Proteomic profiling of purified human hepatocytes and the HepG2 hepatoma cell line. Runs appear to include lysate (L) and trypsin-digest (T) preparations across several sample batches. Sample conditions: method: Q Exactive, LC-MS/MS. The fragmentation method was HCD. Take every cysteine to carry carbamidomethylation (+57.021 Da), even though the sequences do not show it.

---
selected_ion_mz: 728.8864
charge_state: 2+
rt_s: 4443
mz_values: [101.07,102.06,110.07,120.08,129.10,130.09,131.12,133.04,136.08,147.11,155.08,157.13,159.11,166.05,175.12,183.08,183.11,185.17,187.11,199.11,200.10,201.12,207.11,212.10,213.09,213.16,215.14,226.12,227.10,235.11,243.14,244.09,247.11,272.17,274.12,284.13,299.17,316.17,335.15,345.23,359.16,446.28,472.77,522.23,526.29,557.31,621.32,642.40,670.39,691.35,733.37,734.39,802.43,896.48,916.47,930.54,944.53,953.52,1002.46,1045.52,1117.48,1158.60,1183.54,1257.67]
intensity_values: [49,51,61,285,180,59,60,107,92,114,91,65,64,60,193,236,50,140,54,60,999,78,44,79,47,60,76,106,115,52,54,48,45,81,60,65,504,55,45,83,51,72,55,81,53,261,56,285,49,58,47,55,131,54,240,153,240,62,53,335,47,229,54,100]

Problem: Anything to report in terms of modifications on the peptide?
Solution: No.

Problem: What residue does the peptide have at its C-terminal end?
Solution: The residue is arginine (R).

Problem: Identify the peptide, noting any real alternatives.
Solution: AQVIENCPVTGIR
Confidence in the match: 0.99

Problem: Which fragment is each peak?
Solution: 101.07 -> imm. Q, 102.06 -> imm. E, 133.04 -> imm. C(cam), 175.12 -> y1, 183.08 -> b2-NH3, 183.11 -> internal-VT-H2O, 185.17 -> internal-VI-CO, 200.10 -> b2, 201.12 -> internal-VT, 213.16 -> internal-VI, 215.14 -> internal-IE-CO, 243.14 -> internal-IE, 244.09 -> internal-EN, 299.17 -> b3, 345.23 -> y3, 446.28 -> y4, 642.40 -> y6, 802.43 -> y7, 916.47 -> y8, 1045.52 -> y9, 1158.60 -> y10, 1257.67 -> y11

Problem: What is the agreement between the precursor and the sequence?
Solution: Calculated m/z 728.8825 implies an error of +5.4 ppm.

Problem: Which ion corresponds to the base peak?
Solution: What appears at m/z 200.10 is b2, namely the first 2 residues (AQ), charge 1+.

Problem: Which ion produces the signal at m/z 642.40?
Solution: The signal at m/z 642.40 corresponds to y6, namely the last 6 residues (PVTGIR), charge 1+.